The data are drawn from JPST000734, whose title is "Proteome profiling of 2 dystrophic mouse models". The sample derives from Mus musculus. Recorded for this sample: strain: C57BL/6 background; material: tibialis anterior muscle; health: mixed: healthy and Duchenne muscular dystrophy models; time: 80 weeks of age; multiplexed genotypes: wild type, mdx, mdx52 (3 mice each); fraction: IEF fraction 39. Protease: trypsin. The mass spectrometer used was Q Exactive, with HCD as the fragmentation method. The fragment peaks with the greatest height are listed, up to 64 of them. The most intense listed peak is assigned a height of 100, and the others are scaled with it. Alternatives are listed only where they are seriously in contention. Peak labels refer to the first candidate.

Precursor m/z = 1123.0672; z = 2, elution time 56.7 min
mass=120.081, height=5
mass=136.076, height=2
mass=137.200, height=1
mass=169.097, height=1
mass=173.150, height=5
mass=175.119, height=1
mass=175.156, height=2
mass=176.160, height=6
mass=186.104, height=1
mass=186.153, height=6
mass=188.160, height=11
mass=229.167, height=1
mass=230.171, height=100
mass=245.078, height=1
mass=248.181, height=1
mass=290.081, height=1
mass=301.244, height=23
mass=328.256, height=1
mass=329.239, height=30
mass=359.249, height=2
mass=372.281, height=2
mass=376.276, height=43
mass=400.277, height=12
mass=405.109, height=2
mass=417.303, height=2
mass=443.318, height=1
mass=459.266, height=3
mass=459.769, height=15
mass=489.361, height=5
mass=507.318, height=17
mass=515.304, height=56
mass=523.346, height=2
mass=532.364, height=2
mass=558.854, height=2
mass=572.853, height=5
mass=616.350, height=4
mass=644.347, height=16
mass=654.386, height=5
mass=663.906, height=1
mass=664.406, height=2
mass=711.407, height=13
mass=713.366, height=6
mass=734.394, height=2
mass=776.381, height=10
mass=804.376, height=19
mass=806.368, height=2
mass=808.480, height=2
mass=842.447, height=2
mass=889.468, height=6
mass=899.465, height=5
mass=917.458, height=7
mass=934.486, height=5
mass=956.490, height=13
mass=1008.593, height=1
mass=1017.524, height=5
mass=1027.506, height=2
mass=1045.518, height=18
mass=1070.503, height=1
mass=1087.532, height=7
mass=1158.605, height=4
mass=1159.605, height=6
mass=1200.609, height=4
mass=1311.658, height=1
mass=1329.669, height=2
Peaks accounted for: {"y1 +K[+229.1629]": 376.28, "y2 +M": 507.32, "y3 +F": 654.39, "y4 +G": 711.41, "y5 +M": 842.45, "y6 +G": 899.47, "y7 +G": 956.49, "y8 +M": 1087.53, "y9 +I": 1200.61, "b1 +[+229.1629]-V": 329.24, "b2 +A": 400.28, "b3 +D": 515.30, "b4 +E": 644.35, "b5 +C[+57.0215]": 804.38, "b6 +I": 917.46, "b7 +Q": 1045.52, "b8 +I": 1158.61, "y1-NH3": 359.25, "y8-NH3": 1070.50, "y10-NH3": 1311.66, "b7-H2O": 1027.51, "a1": 301.24, "a2": 372.28, "a4": 616.35, "a5": 776.38, "a6": 889.47, "a7": 1017.52, "int(DE)": 245.08, "int(EC[+57.0215])": 290.08, "int(DEC[+57.0215])": 405.11, "Imm-F": 120.08, "cleaved tag": 230.17}
Rank 1: [+229.1629]-VADEC[+57.0215]IQIMGGMGFMK[+229.1629]
Estimated confidence: 99%
PTMs: a TMT 6/10/11-plex tag on the N-terminus, carbamidomethylation on C5 and a TMT 6/10/11-plex tag on K16
Molecular formula: C91[13C]8H163N21[15N]2O27S4
Calculated monoisotopic mass: 2244.1181 Da
Error: +0.8 ppm
Bond coverage: 15 of 15
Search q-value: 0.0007
Protein's organism: Mus musculus
Neutral mass: 2244.120 Da